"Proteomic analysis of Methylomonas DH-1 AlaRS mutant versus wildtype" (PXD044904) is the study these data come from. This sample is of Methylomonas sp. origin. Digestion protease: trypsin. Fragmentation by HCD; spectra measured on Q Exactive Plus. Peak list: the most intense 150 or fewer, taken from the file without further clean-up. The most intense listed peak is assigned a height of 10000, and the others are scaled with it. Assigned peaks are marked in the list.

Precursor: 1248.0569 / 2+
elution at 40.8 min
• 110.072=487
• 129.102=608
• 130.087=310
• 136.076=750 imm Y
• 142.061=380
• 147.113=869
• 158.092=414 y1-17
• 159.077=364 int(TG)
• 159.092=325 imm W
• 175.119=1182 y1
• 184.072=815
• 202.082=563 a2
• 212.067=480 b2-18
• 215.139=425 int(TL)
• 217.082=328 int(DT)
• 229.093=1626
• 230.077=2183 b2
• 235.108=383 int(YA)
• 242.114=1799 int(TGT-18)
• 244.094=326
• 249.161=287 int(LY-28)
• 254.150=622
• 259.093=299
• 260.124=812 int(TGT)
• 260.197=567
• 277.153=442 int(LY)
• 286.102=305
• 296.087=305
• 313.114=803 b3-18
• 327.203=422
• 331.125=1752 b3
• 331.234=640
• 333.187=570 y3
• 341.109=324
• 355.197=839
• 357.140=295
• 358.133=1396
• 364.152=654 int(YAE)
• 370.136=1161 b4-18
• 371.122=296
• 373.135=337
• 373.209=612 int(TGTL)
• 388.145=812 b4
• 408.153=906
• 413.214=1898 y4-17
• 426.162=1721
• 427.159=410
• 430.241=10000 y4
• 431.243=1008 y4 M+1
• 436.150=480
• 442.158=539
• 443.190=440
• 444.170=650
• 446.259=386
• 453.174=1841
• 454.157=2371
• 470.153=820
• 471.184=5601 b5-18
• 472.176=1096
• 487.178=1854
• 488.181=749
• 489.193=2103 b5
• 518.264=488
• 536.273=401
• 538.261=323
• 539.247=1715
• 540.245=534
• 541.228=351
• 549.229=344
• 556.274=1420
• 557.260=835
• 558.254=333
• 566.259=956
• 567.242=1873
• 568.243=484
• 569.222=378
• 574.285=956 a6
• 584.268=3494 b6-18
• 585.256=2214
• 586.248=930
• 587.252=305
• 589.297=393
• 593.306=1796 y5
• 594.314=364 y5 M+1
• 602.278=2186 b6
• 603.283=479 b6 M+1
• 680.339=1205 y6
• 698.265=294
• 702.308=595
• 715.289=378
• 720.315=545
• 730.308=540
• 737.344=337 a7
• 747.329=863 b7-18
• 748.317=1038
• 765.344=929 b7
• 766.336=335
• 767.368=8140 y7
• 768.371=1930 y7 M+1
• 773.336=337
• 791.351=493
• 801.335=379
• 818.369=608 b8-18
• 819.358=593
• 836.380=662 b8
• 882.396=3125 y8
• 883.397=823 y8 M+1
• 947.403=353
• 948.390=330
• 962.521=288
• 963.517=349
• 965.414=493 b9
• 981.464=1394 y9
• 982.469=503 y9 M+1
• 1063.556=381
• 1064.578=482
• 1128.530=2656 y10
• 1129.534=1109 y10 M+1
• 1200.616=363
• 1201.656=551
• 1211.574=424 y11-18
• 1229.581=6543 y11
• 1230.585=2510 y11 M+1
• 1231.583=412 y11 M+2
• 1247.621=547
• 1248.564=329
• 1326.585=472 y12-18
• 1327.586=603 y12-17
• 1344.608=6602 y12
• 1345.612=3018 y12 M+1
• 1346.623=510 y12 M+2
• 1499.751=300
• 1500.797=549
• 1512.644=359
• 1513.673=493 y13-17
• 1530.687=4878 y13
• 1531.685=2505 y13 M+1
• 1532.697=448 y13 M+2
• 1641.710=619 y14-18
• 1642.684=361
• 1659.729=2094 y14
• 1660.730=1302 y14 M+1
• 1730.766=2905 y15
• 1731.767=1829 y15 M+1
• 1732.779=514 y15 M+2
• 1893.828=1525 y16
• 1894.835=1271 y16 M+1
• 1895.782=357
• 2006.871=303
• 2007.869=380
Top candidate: [+57.0215]-GDTGTLYAEWDTFVDSSYPGTR
Reliability: 0.65
Other candidates: GD[+57.0215]TGTLYAEWDTFVDSSYPGTR (confidence 0.05); none of these (confidence 0.30)
The site of the modification is ambiguous.
Neutral mass: 2494.099 Da